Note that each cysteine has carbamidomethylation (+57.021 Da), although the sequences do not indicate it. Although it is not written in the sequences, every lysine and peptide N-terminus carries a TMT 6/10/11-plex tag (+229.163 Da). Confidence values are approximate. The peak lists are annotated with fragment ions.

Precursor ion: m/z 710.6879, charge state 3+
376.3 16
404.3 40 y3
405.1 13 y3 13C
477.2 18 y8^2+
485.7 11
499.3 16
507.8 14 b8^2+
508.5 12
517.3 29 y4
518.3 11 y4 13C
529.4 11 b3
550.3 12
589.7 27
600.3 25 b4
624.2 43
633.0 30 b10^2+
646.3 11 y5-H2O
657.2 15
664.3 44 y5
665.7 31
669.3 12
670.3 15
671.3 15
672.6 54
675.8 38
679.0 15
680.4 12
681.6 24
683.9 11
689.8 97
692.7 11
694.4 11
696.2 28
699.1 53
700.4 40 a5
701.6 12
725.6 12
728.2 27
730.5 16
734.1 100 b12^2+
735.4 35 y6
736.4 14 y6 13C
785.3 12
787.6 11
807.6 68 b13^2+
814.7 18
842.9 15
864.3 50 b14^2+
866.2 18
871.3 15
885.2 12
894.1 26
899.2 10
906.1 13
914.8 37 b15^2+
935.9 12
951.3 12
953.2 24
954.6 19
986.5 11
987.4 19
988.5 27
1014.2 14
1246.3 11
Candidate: EVAAQGNDYSMAFLTQR
Confidence: 99%
PTMs: only the fixed ones; Theoretical neutral mass: 2129.0414 Da; Mass error: +0.2 ppm; Bonds covered: 10 of 16; From protein: E1A-binding protein p400 (EP400, Q96L91); Protein positions: 2042-2058

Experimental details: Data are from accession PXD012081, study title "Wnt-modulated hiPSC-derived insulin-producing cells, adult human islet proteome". The sample under study is from Homo sapiens. Recorded for this sample: run type: fraction series; material: hiPSC-derived pancreatic endocrine cells and adult pancreatic islets (mixed in TMT pool); extract: basic pH reversed-phase peptide fraction. The proteins were cleaved with trypsin. The spectra come from Orbitrap Fusion, and fragmentation was by CID. Low-resolution MS/MS; allow 0.5 m/z on fragment masses.